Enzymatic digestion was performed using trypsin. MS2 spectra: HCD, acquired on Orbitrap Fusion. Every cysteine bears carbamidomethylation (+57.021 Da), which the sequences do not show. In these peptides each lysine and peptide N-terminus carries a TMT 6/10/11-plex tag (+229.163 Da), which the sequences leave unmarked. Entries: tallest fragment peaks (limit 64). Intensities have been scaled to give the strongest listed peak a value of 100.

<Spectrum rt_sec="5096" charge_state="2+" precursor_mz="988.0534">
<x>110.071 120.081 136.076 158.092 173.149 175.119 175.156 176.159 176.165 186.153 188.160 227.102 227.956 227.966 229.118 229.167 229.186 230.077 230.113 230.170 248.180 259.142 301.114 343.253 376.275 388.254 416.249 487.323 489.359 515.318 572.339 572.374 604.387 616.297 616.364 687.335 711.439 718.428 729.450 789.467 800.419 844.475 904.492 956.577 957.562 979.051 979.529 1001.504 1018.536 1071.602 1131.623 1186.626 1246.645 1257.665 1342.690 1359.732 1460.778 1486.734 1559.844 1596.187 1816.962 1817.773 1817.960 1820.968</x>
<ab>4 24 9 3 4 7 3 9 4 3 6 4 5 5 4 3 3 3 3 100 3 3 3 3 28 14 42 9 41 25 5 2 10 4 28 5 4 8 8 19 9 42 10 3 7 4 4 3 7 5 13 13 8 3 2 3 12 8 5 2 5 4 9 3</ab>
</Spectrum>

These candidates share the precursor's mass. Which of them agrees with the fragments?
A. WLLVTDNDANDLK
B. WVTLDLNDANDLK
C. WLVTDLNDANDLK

Choice B (WVTLDLNDANDLK). Totals of matched b and y ions: 14 for A, 22 for B and 18 for C.

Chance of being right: 0.99
Fragment assignments: y1 = 376.275, y2 = 489.359, y3 = 604.387, y4 = 718.428, y5 = 789.467, y6 = 904.492, y7 = 1018.536, y8 = 1131.623, y9 = 1246.645, y10 = 1359.732, y11 = 1460.778, y12 = 1559.844, b1 = 416.249, b2 = 515.318, b3 = 616.364, b4 = 729.450, b5 = 844.475, b6 = 957.562, b7 = 1071.602, b8 = 1186.626, b9 = 1257.665, b11 = 1486.734, y7-NH3 = 1001.504, b4-H2O = 711.439, a1 = 388.254, a2 = 487.323, precursor-H2O++ = 979.051, precursor-NH3++ = 979.529, int. LD = 229.118, int. ND = 230.077, int. NDA = 301.114, tag ion = 230.170